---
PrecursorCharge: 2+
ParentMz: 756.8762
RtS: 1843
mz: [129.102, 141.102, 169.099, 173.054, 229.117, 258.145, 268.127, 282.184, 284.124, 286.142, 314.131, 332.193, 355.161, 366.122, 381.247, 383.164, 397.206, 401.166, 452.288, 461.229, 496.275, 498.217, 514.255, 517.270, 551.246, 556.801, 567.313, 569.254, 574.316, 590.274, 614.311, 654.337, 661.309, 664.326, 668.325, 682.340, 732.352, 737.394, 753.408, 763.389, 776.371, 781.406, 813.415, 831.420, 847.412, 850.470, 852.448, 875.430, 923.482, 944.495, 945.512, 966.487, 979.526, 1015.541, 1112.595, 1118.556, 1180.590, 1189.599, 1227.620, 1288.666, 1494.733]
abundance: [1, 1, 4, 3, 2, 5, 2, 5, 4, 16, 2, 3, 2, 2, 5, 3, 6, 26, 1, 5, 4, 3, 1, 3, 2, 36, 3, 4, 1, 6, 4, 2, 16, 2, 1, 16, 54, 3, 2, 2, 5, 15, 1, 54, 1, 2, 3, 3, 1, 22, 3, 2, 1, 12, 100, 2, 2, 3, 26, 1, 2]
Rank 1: DGLDPALVAAEEGGAK - 99%
PTMs: none | Error: -5.9 ppm | Cleavages seen: 11 of 15 | Protein: Pectinesterase (CEY00_Acc02758, A0A2R6RR27) | Protein positions: 47-62 | Order not fixed by the main ion series: D1-G2, G13-K16
Peak identities: y(1)-H2O = 129.102; b(2) = 173.054; int(LD) = 229.117; a(3) = 258.145; b(3)-H2O = 268.127; int(DPA) = 284.124; b(3) = 286.142; y(4) = 332.193; int(PALV) = 381.247; int(LDPA) = 397.206; b(4) = 401.166; int(PALVA) = 452.288; y(5) = 461.229; b(5) = 498.217; b(6)-H2O = 551.246; y(12)²⁺ = 556.801; b(6) = 569.254; y(6) = 590.274; y(13)²⁺ = 614.311; y(7) = 661.309; b(7)-H2O = 664.326; b(7) = 682.340; y(8) = 732.352; a(8) = 753.408; b(8)-H2O = 763.389; b(8) = 781.406; y(9)-H2O = 813.415; y(9) = 831.420; b(9) = 852.448; b(10) = 923.482; y(10) = 944.495; y(11) = 1015.541; y(12) = 1112.595; y(13) = 1227.620

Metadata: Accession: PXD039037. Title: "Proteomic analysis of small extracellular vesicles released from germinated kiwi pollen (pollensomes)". The sample was taken from Actinidia chinensis. Sample conditions: material: extracellular vesicles from pollen; treatment: germinated pollen; medium: germination medium (10% sucrose, boric acid, calcium nitrate). Digest: trypsin. Which instrument? TripleTOF 6600.